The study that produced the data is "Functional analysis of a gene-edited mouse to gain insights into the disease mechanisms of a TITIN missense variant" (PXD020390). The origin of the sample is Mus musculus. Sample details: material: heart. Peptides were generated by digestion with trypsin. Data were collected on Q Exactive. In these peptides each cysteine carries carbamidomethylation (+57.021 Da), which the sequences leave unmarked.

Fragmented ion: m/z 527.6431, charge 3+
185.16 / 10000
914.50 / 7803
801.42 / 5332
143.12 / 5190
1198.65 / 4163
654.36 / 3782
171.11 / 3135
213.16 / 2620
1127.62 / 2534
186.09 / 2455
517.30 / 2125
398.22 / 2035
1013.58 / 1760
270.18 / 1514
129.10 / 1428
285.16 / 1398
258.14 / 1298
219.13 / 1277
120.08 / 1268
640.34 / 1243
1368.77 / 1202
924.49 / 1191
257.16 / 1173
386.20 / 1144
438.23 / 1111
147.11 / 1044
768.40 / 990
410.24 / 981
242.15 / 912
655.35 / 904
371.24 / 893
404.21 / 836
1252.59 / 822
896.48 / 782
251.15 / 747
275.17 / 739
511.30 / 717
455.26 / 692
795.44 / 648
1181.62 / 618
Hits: {"VLGIANVLFHLEQK": "very high"}
Monoisotopic mass: 1579.9086 Da
Error: -0.7 ppm
Bond coverage: 12 of 13
Protein: Ryanodine receptor 2 (Ryr2, E9Q401)
Species: Mus musculus
Measured neutral mass: 1579.907 Da
Labelled peaks:
120.08	immonium F
129.10	y(1)-H2O
143.12	int LG-CO
147.11	y(1)
171.11	int LG
185.16	a(2)
186.09	int AN
213.16	b(2)
242.15	int GIA
251.15	int HL
257.16	y(2)-H2O
258.14	y(2)-NH3
270.18	b(3)
275.17	y(2)
386.20	y(3)-H2O
398.22	int LFH
404.21	y(3)
511.30	int LFHL
517.30	y(4)
654.36	y(5)
801.42	y(6)
914.50	y(7)
1013.58	y(8)
1127.62	y(9)
1181.62	y(10)-NH3
1198.65	y(10)
1368.77	y(12)